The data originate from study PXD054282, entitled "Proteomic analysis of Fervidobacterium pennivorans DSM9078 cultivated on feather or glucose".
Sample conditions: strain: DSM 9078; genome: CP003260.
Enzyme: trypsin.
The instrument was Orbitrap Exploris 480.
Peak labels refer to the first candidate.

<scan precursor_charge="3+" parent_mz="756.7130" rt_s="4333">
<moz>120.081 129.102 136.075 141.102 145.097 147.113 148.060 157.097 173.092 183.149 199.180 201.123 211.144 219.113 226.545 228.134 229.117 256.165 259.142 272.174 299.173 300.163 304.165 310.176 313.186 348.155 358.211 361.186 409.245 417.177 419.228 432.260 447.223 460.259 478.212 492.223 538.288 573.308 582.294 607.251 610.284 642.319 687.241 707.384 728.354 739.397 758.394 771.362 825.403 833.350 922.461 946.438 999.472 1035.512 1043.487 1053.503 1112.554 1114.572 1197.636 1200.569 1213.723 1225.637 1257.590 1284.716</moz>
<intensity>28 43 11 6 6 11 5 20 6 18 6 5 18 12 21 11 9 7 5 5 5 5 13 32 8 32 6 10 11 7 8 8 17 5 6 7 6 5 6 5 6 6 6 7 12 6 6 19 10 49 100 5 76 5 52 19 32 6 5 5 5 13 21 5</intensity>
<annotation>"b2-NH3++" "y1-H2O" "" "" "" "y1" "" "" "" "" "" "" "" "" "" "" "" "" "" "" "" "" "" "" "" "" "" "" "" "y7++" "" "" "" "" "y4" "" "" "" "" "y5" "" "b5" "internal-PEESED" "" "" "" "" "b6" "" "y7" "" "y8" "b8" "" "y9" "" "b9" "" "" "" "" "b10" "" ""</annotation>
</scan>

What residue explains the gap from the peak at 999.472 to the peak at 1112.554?
The match is leucine or isoleucine (L/I): gap 113.082, residue mass 113.084.

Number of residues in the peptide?
Its length is 19 residues.

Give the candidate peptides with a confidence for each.
* RVQEEEIDILPLPEESEDK	almost certain